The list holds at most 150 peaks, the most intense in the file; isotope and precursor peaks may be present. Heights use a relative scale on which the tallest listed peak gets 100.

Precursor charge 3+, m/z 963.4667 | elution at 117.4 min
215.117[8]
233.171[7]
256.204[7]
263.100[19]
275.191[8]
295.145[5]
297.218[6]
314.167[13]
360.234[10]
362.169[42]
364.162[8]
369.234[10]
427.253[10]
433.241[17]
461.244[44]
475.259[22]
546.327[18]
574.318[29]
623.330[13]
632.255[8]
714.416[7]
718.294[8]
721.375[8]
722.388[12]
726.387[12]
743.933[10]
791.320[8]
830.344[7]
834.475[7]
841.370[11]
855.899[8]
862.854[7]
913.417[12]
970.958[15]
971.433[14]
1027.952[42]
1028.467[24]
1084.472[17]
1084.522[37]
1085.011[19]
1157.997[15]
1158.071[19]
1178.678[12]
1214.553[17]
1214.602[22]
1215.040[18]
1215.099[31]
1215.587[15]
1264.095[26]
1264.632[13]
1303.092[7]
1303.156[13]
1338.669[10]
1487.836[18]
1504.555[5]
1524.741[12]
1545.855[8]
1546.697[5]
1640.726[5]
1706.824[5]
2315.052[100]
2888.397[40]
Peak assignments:
b2 263.100
int DVV 314.167
b3 362.169
int DVVI 427.253
a4 433.241
b4 461.244
a5 546.327
b5 574.318
y5 623.330
b6 721.375
b7 834.475
y16++ 855.899
y17++ 913.417
y19++ 1027.952
y20++ 1084.472
y22++ 1214.553
y23++ 1264.095
y12 1338.669
y14 1524.741
y21 2315.052
Candidate: FDVVIFINDDADEGC[Carbamidomethyl]AKDAAVYEALK
Probability: 90%
Mods: carbamidomethylation on C15; Chemical formula: C128H194N30O44S; Calculated monoisotopic mass: 2887.3586 Da; Precursor error: +6.8 ppm; Intensity explained: 46%; Bond coverage: 11 of 25; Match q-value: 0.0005; Stretches of unproven order: F1-D2, N8-D9, A11-D12, E13-G14, C15-V21, Y22-K26

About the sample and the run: The biological material was derived from Fasciola hepatica. Experimental condition: material: extracellular vesicles from excretory-secretory products; time: adult stage, 5 h culture; extract: gravity flow dialysis isolation. Proteolytic enzyme: trypsin.